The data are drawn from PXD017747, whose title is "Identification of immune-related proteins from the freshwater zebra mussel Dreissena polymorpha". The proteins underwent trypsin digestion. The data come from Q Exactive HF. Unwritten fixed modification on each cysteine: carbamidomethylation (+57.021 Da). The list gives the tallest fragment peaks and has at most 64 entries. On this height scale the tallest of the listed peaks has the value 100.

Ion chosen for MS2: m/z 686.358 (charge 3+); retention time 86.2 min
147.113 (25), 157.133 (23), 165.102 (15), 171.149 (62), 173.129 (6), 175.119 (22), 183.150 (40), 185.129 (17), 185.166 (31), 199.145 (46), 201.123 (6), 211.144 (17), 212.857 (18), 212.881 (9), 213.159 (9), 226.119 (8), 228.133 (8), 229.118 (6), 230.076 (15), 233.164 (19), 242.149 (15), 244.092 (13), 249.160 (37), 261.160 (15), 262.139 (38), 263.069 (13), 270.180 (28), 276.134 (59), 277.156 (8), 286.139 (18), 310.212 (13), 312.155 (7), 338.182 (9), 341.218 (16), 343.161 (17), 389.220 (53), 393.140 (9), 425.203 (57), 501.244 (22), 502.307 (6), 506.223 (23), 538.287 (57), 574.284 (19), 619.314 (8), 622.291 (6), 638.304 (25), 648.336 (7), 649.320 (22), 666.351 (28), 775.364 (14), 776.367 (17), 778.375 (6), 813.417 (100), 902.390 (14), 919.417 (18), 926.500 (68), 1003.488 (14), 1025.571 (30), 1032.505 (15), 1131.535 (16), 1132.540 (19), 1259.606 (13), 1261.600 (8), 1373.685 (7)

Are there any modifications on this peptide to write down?
None.

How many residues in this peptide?
Number of residues: 17.

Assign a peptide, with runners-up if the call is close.
LYNDLQDGLVIFQLYDK
Est. probability: 99%
Competing matches: nothing close

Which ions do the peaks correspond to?
y(1) = 147.113; y(2) = 262.139; y(3) = 425.203; y(4) = 538.287; y(5) = 666.351; y(6) = 813.417; y(7) = 926.500; y(8) = 1025.571; b(2) = 277.156; b(4) = 506.223; b(5) = 619.314; b(8) = 919.417; b(9) = 1032.505; y(5)-18 = 648.336; y(5)-17 = 649.320; b(8)-17 = 902.390; b(12)-18 = 1373.685; a(2) = 249.160; internal GLV = 270.180; internal DGL = 286.139; internal NDL = 343.161; internal IFQ = 389.220; internal YND = 393.140; internal IFQL = 502.307

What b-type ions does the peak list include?
b2, b4, b5, b8 and b9.

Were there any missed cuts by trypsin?
Zero missed sites.